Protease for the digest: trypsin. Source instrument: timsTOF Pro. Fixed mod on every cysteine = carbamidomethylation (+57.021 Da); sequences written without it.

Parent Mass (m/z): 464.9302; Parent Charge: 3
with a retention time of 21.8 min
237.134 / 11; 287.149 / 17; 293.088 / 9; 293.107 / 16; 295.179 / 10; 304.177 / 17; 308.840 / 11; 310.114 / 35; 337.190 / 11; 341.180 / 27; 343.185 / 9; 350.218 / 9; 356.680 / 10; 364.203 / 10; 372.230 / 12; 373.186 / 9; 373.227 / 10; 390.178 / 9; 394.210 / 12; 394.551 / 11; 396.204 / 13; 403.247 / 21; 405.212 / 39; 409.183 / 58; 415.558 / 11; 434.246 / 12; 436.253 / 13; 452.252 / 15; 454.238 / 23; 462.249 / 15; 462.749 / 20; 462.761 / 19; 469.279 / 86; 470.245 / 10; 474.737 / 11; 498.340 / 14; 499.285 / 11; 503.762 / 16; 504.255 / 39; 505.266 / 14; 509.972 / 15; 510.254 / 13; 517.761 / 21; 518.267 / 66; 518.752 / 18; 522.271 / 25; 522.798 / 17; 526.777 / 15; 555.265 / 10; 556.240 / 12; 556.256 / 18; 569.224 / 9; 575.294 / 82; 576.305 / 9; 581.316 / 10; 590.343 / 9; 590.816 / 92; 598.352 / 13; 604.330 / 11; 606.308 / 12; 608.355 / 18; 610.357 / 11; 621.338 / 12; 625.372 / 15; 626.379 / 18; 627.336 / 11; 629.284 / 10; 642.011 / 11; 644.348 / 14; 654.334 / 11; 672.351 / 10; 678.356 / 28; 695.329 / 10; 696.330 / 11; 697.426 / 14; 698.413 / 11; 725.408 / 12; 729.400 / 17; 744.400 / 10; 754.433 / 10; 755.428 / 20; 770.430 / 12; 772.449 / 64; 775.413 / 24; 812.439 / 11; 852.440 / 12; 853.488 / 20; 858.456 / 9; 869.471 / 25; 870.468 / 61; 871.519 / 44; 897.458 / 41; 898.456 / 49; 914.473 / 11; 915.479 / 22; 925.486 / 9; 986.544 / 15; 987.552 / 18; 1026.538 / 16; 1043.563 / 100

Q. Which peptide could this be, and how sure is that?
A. LVHGDVFRPPQK
Confidence: 0.99
Could also be: none

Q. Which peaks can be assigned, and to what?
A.
* 310.114 = internal-HGD
* 350.218 = b3
* 372.230 = y3
* 403.247 = internal-VFR
* 409.183 = internal-VHGD
* 436.253 = y7 2+
* 452.252 = y4-NH3
* 454.238 = b8-NH3 2+
* 462.761 = b8 2+
* 469.279 = y4
* 504.255 = b5-H2O
* 522.271 = b5
* 590.816 = y10 2+
* 608.355 = y5-NH3
* 621.338 = b6
* 625.372 = y5
* 755.428 = y6-NH3
* 772.449 = y6
* 871.519 = y7
* 986.544 = y8
* 987.552 = y8 iso1
* 1026.538 = y9-NH3
* 1043.563 = y9

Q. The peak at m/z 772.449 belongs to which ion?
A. The ion y6 gives the peak at m/z 772.449; it corresponds to the last 6 residues (FRPPQK), charge 1+.